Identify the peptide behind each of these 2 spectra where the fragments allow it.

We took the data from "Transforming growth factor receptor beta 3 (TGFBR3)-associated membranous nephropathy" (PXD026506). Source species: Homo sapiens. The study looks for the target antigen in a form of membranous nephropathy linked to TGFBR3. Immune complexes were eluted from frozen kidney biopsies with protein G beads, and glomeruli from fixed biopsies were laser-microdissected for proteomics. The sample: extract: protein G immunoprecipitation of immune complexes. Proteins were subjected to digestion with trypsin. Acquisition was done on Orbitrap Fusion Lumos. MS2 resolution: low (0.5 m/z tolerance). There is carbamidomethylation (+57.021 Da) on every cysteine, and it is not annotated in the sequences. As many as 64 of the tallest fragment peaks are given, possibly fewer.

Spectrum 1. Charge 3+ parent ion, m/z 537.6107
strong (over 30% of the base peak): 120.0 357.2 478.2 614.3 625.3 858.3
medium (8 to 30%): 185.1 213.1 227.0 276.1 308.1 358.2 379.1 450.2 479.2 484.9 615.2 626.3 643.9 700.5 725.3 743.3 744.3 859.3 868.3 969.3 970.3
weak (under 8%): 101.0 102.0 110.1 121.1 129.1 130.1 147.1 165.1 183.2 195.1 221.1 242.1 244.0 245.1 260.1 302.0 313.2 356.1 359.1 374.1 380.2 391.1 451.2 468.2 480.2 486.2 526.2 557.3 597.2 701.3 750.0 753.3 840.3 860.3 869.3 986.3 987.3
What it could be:
1. HGLAVFQDEGAEPLK	99%
Bonds covered: 13 of 14
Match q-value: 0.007
Fragment matches: {"147.1": "y1", "260.1": "y2", "357.2": "y3", "486.2": "y4", "557.3": "y5", "614.3": "y6", "743.3": "y7", "858.3": "y8", "986.3": "y9", "195.1": "b2", "308.1": "b3", "379.1": "b4", "478.2": "b5", "625.3": "b6", "313.2": "b6 2+", "753.3": "b7", "868.3": "b8", "129.1": "y1-H2O", "242.1": "y2-H2O", "468.2": "y4-H2O", "484.9": "y9-H2O 2+", "450.2": "a5", "120.0": "immonium F", "358.2": "y3 isotope", "380.2": "b4 isotope", "479.2": "b5 isotope", "615.2": "y6 isotope", "626.3": "b6 isotope", "744.3": "y7 isotope", "859.3": "y8 isotope", "869.3": "b8 isotope", "987.3": "y9 isotope"}

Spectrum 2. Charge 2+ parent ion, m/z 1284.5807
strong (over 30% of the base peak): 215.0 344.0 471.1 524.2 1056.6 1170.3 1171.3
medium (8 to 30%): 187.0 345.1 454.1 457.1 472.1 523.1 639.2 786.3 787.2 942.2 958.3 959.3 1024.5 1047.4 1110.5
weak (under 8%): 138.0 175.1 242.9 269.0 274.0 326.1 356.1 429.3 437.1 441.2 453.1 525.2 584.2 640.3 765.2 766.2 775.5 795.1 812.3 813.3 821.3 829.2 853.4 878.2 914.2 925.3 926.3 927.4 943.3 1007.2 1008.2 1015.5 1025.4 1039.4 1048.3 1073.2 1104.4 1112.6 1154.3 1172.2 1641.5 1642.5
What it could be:
1. TLEIP(+15.99)GNSDPNMIPDGDFN(+0.98)SYVR	55%
2. TLEIPGNSDPNM(+15.99)IPDGDFN(+0.98)SYVR	30%
3. TLEIPGNSDP(+15.99)NMIPDGDFN(+0.98)SYVR	10%
Fragment matches, taking the likeliest candidate: {"175.1": "y1", "274.0": "y2", "437.1": "y3", "524.2": "y4", "639.2": "y5", "786.3": "y6", "958.3": "y8", "1073.2": "y9", "1170.3": "y10", "914.2": "y16 2+", "1056.6": "y19 2+", "215.0": "b2", "344.0": "b3", "457.1": "b4", "943.3": "b9", "1154.3": "b11", "1047.4": "y19-H2O 2+", "326.1": "b3-H2O", "925.3": "b9-H2O", "187.0": "a2", "429.3": "a4", "525.2": "y4 isotope", "640.3": "y5 isotope", "787.2": "y6 isotope", "959.3": "y8 isotope", "1171.3": "y10 isotope"}